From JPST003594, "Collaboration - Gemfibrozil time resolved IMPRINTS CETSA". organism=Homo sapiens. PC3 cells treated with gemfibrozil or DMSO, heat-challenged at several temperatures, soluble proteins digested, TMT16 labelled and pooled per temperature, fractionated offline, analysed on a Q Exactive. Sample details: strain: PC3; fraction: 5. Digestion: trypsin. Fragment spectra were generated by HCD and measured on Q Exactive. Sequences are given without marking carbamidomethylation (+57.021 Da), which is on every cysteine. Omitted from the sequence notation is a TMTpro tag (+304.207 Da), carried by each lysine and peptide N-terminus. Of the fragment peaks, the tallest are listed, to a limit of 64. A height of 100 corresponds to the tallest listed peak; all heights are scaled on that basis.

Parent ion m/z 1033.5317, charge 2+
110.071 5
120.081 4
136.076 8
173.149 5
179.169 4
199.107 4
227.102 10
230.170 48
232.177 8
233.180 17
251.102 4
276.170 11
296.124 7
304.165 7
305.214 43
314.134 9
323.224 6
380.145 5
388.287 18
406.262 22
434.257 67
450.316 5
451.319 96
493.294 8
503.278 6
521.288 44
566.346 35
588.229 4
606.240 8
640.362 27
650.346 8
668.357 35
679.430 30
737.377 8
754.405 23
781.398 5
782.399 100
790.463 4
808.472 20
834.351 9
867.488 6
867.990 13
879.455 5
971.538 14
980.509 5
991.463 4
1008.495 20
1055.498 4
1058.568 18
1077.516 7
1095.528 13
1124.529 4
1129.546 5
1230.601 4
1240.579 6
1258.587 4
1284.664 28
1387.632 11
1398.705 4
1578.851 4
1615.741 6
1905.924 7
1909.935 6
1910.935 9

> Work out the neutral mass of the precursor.
2065.049 Da, calculated as (m/z − 1.00728) × 2.

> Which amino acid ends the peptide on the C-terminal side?
The residue is lysine (K).

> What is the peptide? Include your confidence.
ESFNPESYELDK (prob. 99%)

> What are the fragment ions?
120.081 → immonium F
136.076 → immonium Y
199.107 → int PE-CO
227.102 → int PE
251.102 → int SY
296.124 → int PES-H2O
305.214 → intact tag
314.134 → int PES
380.145 → int ESY
406.262 → a1+
434.257 → b1+
451.319 → y1+
493.294 → a2+
503.278 → b2-H2O+
521.288 → b2+
566.346 → y2+
606.240 → int PESYE
640.362 → a3+
650.346 → b3-H2O+
668.357 → b3+
679.430 → y3+
754.405 → a4+
782.399 → b4+
790.463 → y4-H2O+
808.472 → y4+
879.455 → b5+
971.538 → y5+
991.463 → b6-NH3+
1008.495 → b6+
1058.568 → y6+
1077.516 → b7-H2O+
1095.528 → b7+
1230.601 → a8+
1240.579 → b8-H2O+
1258.587 → b8+
1284.664 → y8+
1387.632 → b9+
1398.705 → y9+
1615.741 → b11+

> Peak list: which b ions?
b1, b2, b3, b4, b5, b6, b7, b8, b9 and b11.